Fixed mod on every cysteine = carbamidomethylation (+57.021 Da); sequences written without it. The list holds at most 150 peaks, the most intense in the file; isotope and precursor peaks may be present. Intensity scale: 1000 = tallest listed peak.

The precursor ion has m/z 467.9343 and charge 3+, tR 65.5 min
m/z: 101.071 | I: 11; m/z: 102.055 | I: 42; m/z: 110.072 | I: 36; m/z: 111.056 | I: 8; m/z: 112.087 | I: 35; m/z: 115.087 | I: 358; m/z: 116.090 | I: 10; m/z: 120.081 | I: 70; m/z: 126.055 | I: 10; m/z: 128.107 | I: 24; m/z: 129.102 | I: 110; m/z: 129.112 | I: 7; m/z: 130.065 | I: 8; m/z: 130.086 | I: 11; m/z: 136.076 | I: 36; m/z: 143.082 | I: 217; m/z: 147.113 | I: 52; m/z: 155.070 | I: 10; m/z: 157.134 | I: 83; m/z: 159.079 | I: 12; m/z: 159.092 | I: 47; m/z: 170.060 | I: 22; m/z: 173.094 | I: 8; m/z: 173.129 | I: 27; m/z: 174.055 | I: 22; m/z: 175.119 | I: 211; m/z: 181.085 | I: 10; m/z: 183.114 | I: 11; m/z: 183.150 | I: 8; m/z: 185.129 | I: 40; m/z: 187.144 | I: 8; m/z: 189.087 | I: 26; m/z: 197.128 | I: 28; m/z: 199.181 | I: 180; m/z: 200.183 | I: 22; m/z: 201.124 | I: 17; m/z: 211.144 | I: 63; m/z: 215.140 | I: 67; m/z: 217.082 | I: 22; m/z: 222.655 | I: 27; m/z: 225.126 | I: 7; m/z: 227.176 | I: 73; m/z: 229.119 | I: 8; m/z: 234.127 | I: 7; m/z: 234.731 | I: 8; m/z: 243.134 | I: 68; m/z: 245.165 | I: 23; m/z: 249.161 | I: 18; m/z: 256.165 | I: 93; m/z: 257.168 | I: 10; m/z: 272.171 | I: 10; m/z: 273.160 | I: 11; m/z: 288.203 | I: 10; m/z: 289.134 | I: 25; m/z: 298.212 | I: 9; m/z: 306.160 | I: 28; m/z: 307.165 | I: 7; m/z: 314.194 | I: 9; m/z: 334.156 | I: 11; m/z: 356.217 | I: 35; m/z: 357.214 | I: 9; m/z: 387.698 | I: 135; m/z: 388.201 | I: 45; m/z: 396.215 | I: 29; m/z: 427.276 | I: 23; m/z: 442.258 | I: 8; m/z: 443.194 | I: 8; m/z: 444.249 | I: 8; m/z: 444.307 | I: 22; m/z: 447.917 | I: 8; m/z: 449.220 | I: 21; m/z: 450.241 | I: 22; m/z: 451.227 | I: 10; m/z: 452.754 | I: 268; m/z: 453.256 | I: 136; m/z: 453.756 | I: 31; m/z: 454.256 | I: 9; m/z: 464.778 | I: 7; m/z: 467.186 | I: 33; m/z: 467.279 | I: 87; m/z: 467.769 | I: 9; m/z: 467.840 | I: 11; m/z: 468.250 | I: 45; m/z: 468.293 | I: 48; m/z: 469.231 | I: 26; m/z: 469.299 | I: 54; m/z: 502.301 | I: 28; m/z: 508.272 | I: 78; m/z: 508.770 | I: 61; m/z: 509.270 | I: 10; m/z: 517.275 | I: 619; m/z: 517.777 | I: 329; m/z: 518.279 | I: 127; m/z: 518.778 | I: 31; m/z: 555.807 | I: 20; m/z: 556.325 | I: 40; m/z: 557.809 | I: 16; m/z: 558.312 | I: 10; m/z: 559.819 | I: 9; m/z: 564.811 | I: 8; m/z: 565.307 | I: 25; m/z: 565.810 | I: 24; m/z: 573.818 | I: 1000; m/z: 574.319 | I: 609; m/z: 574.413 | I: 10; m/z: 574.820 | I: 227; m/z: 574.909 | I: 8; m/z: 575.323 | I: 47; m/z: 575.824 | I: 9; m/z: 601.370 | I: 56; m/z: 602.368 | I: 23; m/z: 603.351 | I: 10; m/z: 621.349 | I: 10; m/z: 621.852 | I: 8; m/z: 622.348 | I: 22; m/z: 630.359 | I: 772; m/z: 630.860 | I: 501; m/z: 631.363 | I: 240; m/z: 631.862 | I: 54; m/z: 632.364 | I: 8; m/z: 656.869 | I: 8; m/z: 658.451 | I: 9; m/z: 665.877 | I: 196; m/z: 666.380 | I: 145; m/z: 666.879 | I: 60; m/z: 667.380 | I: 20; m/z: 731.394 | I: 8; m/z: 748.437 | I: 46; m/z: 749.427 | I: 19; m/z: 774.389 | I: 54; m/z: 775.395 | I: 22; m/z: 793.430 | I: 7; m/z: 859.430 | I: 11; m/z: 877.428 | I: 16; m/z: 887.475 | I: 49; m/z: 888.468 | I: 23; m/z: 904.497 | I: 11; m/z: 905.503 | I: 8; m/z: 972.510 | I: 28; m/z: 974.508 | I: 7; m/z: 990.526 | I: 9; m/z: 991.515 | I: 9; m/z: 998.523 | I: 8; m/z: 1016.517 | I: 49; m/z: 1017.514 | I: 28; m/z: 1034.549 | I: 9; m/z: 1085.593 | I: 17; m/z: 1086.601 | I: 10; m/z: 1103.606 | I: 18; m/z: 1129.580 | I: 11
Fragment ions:
175.119 → y1 +R
444.307 → y3 +LR
222.655 → y3²⁺
396.215 → y5²⁺ +W[Dioxidation]E
904.497 → y6 +L
452.754 → y6²⁺
517.275 → y7²⁺ +E
573.818 → y8²⁺ +L
630.359 → y9²⁺ +L
665.877 → y10²⁺ +A
143.082 → b2 +AA
256.165 → b3 +L
314.194 → y2-NH3
427.276 → y3-NH3
556.325 → y4-NH3
774.389 → y5-NH3
387.698 → y5-NH3²⁺
887.475 → y6-NH3
1016.517 → y7-NH3
508.272 → y7-H2O²⁺
564.811 → y8-H2O²⁺
565.307 → y8-NH3²⁺
621.349 → y9-H2O²⁺
656.869 → y10-H2O²⁺
115.087 → a2
157.134 → int(AL-CO)
185.129 → int(AL)
199.181 → int(LL-CO)
215.140 → int(LE-CO)
225.126 → int(LE-H2O)
227.176 → int(LL)
243.134 → int(LE)
298.212 → int(ALL)
356.217 → int(LLE)
469.299 → int(LLEL)
102.055 → imm(E)
112.087 → imm(R-NH3)
159.092 → imm(W)
116.090 → a2 isotope
200.183 → int(LL-CO) isotope
257.168 → b3 isotope
388.201 → y5-NH3²⁺ isotope
453.256 → y6²⁺ isotope
453.756 → y6²⁺ 2nd isotope
454.256 → y6²⁺ 3rd isotope
508.770 → y7-H2O²⁺ isotope
509.270 → y7-H2O²⁺ 2nd isotope
517.777 → y7²⁺ isotope
518.279 → y7²⁺ 2nd isotope
518.778 → y7²⁺ 3rd isotope
565.810 → y8-NH3²⁺ isotope
574.319 → y8²⁺ isotope
574.820 → y8²⁺ 2nd isotope
575.323 → y8²⁺ 3rd isotope
621.852 → y9-H2O²⁺ isotope
630.860 → y9²⁺ isotope
631.363 → y9²⁺ 2nd isotope
631.862 → y9²⁺ 3rd isotope
666.380 → y10²⁺ isotope
666.879 → y10²⁺ 2nd isotope
667.380 → y10²⁺ 3rd isotope
775.395 → y5-NH3 isotope
905.503 → y6 isotope
1017.514 → y7-NH3 isotope
Call: AALLELW[Dioxidation]ELRR
Reliability: 90%
Theoretical neutral mass: 1400.7776 Da
Intensity explained: 82%
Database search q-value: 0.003
Source protein: Spectrin alpha chain, non-erythrocytic 1 (SPTAN1, Q13813)
Neutral mass: 1400.781 Da
Stretches of unproven order: W7-E8, L9-R10

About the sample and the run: Species in the dataset: Homo sapiens and Mus musculus. Experimental condition: strain: hiPSC-derived induced neurons; material: induced neurons; time: 3 weeks; extract: postsynaptic density fraction. Enzyme used for proteolysis: trypsin. Acquisition: HCD on Q Exactive.